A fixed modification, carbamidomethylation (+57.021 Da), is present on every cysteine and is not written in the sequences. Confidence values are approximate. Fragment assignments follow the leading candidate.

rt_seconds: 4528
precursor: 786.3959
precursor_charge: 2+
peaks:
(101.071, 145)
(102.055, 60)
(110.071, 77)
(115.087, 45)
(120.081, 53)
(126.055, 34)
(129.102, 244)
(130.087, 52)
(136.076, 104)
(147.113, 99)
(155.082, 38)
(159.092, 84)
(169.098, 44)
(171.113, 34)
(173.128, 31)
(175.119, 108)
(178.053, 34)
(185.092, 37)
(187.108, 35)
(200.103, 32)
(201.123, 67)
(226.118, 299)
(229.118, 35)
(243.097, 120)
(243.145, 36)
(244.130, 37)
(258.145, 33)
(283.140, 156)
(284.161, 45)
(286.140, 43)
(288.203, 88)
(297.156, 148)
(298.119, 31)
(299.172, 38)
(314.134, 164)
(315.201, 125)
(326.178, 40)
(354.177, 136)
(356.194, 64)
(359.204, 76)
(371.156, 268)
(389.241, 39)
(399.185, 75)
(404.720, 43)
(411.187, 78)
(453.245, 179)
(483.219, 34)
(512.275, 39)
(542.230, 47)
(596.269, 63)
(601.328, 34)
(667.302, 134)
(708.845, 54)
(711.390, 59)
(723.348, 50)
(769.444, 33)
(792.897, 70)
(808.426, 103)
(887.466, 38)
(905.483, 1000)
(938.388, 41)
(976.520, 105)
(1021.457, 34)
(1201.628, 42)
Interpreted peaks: immonium Q (101.071) | immonium E (102.055) | int. GP (155.082) | int. AP (169.098) | y1 (175.119) | int. PS (185.092) | int. QA (200.103) | int. PQ (226.118) | b2 (243.097) | int. GPQ (283.140) | a3 (286.140) | int. PQA (297.156) | b3 (314.134) | int. AGPQ (354.177) | y3 (359.204) | b4 (371.156) | y8^2 (404.720) | y9^2 (453.245) | b6 (596.269) | y12^2 (601.328) | b7 (667.302) | y7 (711.390) | y8 (808.426) | y9-H2O (887.466) | y9 (905.483) | y10 (976.520) | y12 (1201.628)
Peptide call: [+42.0106]-AEAGPQAPPPPGTPSR [almost certain, 99%]
PTMs: acetylation on the N-terminus
Precursor error: +2.1 ppm
Protein match: Transcription factor E2F4 (E2F4, Q16254)
Precursor neutral mass: 1570.777 Da

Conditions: The sample was prepared from Homo sapiens. The enzyme used for digestion was trypsin. Fragmentation method: HCD.